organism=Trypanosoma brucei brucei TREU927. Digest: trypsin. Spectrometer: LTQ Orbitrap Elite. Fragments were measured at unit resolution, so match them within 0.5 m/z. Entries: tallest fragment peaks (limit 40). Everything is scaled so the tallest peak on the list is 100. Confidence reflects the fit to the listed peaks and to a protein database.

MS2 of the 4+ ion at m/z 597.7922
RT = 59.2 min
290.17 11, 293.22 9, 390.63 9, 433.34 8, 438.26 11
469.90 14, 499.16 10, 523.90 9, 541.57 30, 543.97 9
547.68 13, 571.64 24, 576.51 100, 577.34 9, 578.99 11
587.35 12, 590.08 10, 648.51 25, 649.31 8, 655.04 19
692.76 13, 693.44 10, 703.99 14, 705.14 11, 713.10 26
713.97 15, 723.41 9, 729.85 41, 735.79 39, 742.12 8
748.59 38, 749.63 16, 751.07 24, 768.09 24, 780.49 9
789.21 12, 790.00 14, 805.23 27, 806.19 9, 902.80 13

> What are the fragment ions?
735.79 (y_18+++) | 748.59 (y_12++) | 541.57 (y_8++) | 805.23 (y_13++) | 713.10 (y_11++) | 648.51 (y_10++) | 902.80 (b_16++) | 293.22 (y_4++) | 390.63 (b_7++) | 780.49 (b_7)

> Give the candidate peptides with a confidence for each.
1. SPELHSEIAELTHMLDLC[+57.0215]HR: firm

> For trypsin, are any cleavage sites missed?
The peptide contains none.

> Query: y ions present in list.
y4, y8, y10, y11, y12, y13 and y18.

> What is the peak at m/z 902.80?
The m/z 902.80 peak is b_16++, meaning the first 16 residues (SPELHSEIAELTHMLD), charge 2+.